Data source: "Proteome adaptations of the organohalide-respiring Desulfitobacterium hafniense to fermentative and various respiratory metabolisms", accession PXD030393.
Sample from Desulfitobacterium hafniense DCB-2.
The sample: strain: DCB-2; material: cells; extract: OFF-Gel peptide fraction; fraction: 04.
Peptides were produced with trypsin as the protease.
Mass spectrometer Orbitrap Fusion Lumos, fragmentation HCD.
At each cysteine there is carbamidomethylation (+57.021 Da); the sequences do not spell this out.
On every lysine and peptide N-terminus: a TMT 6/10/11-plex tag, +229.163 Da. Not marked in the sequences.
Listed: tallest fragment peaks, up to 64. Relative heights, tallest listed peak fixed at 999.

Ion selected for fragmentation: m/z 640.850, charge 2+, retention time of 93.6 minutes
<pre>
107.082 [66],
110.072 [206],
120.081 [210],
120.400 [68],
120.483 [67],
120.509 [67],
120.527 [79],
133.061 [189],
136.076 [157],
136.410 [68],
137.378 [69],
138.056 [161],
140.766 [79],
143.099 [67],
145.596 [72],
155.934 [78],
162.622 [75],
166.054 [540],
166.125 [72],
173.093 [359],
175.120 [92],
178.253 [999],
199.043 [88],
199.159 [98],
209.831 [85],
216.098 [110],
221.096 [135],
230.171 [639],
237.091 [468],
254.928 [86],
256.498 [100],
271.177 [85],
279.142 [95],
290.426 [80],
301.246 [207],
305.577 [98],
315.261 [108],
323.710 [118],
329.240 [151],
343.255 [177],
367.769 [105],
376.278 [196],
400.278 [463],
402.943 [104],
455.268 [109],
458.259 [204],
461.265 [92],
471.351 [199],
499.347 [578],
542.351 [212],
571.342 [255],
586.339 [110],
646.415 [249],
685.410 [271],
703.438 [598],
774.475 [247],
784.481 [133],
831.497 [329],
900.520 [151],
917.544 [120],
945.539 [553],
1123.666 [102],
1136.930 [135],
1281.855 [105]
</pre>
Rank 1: VAVFGAGNVAM[Oxidation], probability 99%
Mods: oxidation on M11 | Chemical formula: C54[13C]4H94N13[15N]O16S | Calculated monoisotopic mass: 1279.6797 Da | Intensity explained: 48% | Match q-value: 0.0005 | Protein: Glutamate synthase (NADPH), homotetrameric (Dhaf_3501, B8FQ58) | Species: Desulfitobacterium hafniense | Measured neutral mass: 1279.685 Da | Peptide ends: one end was not made by the enzyme
Labelled peaks:
mz,ion
120.081,immonium F
166.054,y1
173.093,y2-CH4SO
230.171,intact tag
237.091,y2
301.246,a1
329.240,b1
400.278,b2
471.351,a3
499.347,b3
646.415,b4
703.438,b5
774.475,b6
831.497,b7
917.544,a8
945.539,b8